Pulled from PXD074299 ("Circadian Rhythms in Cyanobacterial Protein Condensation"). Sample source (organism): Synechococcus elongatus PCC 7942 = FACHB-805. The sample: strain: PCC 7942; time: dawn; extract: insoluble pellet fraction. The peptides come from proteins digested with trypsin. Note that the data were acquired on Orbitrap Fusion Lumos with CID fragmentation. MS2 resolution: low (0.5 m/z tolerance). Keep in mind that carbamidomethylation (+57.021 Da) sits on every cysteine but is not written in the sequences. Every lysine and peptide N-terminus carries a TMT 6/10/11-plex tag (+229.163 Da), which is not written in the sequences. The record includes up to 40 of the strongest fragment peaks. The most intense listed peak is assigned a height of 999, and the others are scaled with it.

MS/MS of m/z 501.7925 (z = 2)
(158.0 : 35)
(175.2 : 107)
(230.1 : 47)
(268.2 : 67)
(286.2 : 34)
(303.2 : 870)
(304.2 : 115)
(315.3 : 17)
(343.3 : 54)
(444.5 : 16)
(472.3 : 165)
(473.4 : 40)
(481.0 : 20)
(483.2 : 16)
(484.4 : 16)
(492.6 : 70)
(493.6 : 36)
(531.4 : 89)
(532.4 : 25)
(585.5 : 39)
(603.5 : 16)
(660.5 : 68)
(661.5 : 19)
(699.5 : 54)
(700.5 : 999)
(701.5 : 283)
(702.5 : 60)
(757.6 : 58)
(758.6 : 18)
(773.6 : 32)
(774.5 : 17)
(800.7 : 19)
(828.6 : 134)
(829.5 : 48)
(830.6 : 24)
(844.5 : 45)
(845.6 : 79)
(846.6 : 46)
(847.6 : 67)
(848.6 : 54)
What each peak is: 175.2 is y1, 286.2 is y3-NH3, 303.2 is y3, 315.3 is a1, 343.3 is b1, 472.3 is b2, 473.4 is b2 isotope, 531.4 is y5, 532.4 is y5 isotope, 585.5 is b3, 660.5 is y6, 661.5 is y6 isotope, 700.5 is b4, 701.5 is b4 isotope, 757.6 is b5, 758.6 is b5 isotope, 828.6 is b6, 829.5 is b6 isotope
Assignment: IELDGAR
Conf.: secure, 99%
Modifications: only the fixed ones | Elemental formula: C40[13C]4H76N11[15N]O14 | Monoisotopic mass: 1001.5708 Da | Intensity explained: 76% | Bond coverage: 6 of 6 | Order taken from the database: none